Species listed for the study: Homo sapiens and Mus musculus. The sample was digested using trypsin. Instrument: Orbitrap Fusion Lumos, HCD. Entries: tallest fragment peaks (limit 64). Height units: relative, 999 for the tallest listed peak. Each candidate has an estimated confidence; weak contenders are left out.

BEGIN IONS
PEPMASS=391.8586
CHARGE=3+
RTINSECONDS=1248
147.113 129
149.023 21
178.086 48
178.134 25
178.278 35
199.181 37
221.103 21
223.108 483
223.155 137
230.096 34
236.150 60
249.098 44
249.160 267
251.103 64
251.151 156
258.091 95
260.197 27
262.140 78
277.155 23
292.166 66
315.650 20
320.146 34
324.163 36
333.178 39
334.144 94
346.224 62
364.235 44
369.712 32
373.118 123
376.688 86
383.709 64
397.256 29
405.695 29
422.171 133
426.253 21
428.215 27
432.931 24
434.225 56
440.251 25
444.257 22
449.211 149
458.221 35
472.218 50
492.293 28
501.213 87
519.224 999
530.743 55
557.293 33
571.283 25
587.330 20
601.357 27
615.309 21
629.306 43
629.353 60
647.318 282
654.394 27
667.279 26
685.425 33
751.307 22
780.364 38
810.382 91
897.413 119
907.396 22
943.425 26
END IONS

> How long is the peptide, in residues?
9 residues in total.

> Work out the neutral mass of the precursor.
Result 1172.554 Da; calc: (m/z − 1.00728) × 3.

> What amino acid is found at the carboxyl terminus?
The residue is lysine (K).

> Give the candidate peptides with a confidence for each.
* LYSYKPC(cam)DK: almost certain

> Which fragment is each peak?
y1 = 147.113, int. YS-CO = 223.108, int. PC(cam)-CO = 230.096, a2 = 249.160, int. YS = 251.103, int. PC(cam) = 258.091, y2 = 262.140, b2 = 277.155, int. YK = 292.166, y5-NH3++ = 315.650, y5++ = 324.163, int. PC(cam)D = 373.118, y6++ = 405.695, y3 = 422.171, y7++ = 449.211, y4-H2O = 501.213, y4 = 519.224, y8++ = 530.743, y5-H2O = 629.306, y5 = 647.318, y6 = 810.382, y7 = 897.413
Apparently also in the isolation window: HEDREIYPQHLK (4+, m/z 391.95): y2 = 260.197, y3 = 397.256, b5 = 667.279, b6 = 780.364, b7 = 943.425